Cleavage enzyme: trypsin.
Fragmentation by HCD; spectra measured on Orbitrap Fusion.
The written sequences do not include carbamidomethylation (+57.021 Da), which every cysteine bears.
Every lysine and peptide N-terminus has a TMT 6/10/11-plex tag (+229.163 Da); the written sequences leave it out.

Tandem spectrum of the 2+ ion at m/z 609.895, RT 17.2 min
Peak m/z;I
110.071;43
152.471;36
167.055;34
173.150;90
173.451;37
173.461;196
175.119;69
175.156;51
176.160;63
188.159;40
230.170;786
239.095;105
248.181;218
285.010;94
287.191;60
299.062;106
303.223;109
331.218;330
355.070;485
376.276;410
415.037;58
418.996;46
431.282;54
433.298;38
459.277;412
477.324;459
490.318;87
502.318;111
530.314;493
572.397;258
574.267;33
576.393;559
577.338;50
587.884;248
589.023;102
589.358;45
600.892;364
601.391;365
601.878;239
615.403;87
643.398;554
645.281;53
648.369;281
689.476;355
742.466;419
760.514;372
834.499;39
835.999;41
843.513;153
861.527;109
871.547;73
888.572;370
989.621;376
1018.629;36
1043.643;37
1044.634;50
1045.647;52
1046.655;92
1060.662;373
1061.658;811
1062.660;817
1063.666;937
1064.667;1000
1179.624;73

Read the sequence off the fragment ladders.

The precursor is at m/z 609.895, its charge is 2+, and its neutral mass is 1217.775 Da.

y ions in order from the C-terminus, measured from water plus a proton (19.018):
y1 376.276: +357.258 = K(+229.16)
y2 477.324: +101.048 = T
y3 576.393: +99.069 = V
y4 689.476: +113.083 = L/I
y5 760.514: +71.038 = A
y6 888.572: +128.058 = Q
Remainder from the last y ion to MH+: 330.21 = T with the terminal +229.16

b ladder as read from the N-terminus, with a proton (1.007) as the base:
b1 331.218: +330.211 = T with the terminal +229.16
b2 459.277: +128.059 = Q
b3 530.314: +71.037 = A
b4 643.398: +113.084 = L/I
b5 742.466: +99.068 = V
b6 843.513: +101.047 = T
The whole peptide (MH+ - H2O) lies 357.26 above the last b ion, matching K(+229.16)

Calculated mass 1217.775 Da; matched peptide TQAIVTK. Telling L from I takes more than these masses.

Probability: 0.99
Peak assignments: 230.170 is intact tag, 303.223 is a1, 331.218 is b1, 376.276 is y1, 431.282 is a2, 459.277 is b2, 477.324 is y2, 502.318 is a3, 530.314 is b3, 576.393 is y3, 600.892 is precursor-18^2, 601.391 is precursor-18^2 iso1, 615.403 is a4, 643.398 is b4, 689.476 is y4, 742.466 is b5, 760.514 is y5, 843.513 is b6, 871.547 is y6-17, 888.572 is y6